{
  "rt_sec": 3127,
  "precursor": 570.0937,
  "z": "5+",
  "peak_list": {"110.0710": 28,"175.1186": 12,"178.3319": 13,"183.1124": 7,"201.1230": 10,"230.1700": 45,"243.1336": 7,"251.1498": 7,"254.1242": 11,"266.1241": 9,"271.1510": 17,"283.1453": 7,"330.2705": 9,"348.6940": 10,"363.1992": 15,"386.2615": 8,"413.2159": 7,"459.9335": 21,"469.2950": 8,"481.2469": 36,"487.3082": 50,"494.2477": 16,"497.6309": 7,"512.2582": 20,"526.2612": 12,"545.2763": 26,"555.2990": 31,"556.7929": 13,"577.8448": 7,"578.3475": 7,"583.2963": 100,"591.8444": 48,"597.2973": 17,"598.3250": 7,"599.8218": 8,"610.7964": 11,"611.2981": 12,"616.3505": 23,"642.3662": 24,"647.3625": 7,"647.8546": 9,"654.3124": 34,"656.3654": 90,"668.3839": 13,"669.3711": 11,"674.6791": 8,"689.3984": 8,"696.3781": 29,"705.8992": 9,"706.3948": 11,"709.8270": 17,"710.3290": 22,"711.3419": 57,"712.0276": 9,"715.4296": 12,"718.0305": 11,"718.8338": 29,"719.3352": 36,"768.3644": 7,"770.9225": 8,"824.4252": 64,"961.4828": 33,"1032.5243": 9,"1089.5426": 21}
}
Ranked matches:
1) NRPGSALEK[TMT6plex]EVESMGAHLNAYSTR [almost certain]
Molecular formula: C117[13C]4H197N36[15N]O40S
Intensity explained: 84%
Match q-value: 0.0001
Organism: Homo sapiens
Explained peaks: imm(H) (110.0710) | y1 (175.1186) | tag ion (230.1700) | internal LE (243.1336) | internal HL (251.1498) | b2-NH3 (254.1242) | internal GAH (266.1241) | b2 (271.1510) | b6-H2O^2 (283.1453) | b7^2 (348.6940) | y3 (363.1992) | b8^2 (413.2159) | internal EK[TMT6plex]-H2O (469.2950) | y8^2 (481.2469) | internal EK[TMT6plex] (487.3082) | b5-H2O (494.2477) | b5 (512.2582) | y4 (526.2612) | y10^2 (545.2763) | a6 (555.2990) | b6 (583.2963) | b9^2 (591.8444) | y5 (597.2973) | y11^2 (610.7964) | y11^2+i (611.2981) | internal EK[TMT6plex]E (616.3505) | b10-H2O^2 (647.3625) | b10-NH3^2 (647.8546) | y12^2 (654.3124) | b10^2 (656.3654) | a7 (668.3839) | y16^3 (674.6791) | b7 (696.3781) | b11^2 (705.8992) | b11^2+i (706.3948) | y13-H2O^2 (709.8270) | y13-H2O^2+i (710.3290) | y6 (711.3419) | y13^2 (718.8338) | y13^2+i (719.3352) | y14^2 (768.3644) | y7 (824.4252) | y8 (961.4828) | y9 (1032.5243) | y10 (1089.5426)

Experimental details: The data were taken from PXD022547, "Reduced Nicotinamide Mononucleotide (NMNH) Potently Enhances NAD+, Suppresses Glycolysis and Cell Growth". Sample origin: Homo sapiens. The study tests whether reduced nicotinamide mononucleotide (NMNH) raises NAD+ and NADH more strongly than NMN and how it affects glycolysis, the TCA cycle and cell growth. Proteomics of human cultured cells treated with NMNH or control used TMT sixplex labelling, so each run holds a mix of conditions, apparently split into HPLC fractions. Sample conditions: material: cultured cells. The protein sample was treated with trypsin for digestion. Spectra were acquired by HCD fragmentation; the instrument was Orbitrap Fusion Lumos.